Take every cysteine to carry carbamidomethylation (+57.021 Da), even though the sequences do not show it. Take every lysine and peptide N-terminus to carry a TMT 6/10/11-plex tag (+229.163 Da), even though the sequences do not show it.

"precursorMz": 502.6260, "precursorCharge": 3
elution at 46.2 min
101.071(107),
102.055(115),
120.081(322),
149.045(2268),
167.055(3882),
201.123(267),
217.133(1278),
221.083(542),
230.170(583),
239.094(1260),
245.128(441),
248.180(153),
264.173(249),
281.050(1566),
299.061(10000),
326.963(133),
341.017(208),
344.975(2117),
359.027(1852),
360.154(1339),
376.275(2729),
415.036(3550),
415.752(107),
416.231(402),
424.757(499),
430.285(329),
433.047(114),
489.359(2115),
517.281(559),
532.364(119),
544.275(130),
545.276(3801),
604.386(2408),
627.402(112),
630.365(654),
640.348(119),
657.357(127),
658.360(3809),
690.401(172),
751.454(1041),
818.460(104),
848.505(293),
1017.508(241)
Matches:
#1 GEELPFDLK	0.99
Mods: only the fixed ones; Molecular formula: C64[13C]8H114N12[15N]2O20; Mass error: +1.2 ppm; Backbone bonds with an ion: 7 of 8; Protein match: Fe-S-containing hydro-lyase (DQK91_19505, A0A6P1ZCN0); Location: 48-56; Species: Oceanidesulfovibrio marinus; Measured neutral mass: 1504.856 Da; Residues the ladder does not order: G1-E2
Fragment assignments:
ion	m/z
b4+	658.36
b3+	545.28
y1+	376.28
y3+	604.39
y2+	489.36
int(PFD)	360.15
y4+	751.45
a4+	630.37
intact tag	230.17
a3+	517.28
y5++	424.76
b2+	416.23
imm F	120.08
y5+	848.51
b7+	1017.51
b4-H2O+	640.35
imm E	102.06
y5-H2O++	415.75

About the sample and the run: The sample comes from Oceanidesulfovibrio marinus. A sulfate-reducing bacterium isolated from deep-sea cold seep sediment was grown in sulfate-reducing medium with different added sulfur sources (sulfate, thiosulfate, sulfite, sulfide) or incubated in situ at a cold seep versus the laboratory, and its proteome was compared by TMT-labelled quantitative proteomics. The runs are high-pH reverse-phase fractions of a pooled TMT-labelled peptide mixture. The sample: run type: fraction series; strain: CS1; material: cells. The proteins were cleaved with trypsin. Fragmentation: HCD; instrument: Q Exactive Plus.